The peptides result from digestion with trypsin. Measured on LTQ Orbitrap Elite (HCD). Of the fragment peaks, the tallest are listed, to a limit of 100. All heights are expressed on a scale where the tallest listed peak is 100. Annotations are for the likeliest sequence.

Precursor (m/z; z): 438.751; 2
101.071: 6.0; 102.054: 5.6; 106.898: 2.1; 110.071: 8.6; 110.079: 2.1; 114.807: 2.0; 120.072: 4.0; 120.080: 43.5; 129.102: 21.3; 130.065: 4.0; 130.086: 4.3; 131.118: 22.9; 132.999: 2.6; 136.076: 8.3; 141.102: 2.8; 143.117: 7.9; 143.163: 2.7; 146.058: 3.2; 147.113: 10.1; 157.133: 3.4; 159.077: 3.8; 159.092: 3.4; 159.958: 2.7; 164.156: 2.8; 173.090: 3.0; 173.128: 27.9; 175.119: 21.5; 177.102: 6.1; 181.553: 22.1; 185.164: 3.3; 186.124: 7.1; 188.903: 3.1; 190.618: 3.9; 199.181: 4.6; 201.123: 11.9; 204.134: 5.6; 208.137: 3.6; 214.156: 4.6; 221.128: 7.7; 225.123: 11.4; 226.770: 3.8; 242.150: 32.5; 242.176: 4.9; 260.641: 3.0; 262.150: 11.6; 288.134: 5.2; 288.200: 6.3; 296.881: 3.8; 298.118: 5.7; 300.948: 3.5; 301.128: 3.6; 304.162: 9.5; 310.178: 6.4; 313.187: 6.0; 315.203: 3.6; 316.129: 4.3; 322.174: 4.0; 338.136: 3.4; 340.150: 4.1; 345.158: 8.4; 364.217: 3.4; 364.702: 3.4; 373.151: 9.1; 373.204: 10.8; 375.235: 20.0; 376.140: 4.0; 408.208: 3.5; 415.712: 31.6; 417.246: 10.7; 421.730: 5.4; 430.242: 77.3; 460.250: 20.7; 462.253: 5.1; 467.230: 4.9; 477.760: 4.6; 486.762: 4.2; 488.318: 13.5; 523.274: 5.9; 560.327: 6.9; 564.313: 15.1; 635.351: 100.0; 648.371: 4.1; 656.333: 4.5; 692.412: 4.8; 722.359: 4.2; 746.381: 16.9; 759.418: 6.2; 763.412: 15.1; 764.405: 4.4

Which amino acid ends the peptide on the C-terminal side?
Residue: arginine (R).

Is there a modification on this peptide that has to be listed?
No, none.

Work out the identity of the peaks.
mz,ion
101.071,immonium Q
102.054,immonium E
120.080,immonium F
175.119,y1+
214.156,a2+
225.123,b2-NH3+
242.150,b2+
304.162,y2+
313.187,b3+
373.204,y6-H2O++
417.246,y3+
460.250,b4+
564.313,y4+
635.351,y5+
746.381,y6-NH3+
763.412,y6+

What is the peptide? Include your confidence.
LQAFLER
Match probability: 99%

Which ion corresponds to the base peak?
The peak at m/z 635.351 is y5+: the last 5 residues (AFLER), charge 1+.

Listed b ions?
b2, b3 and b4.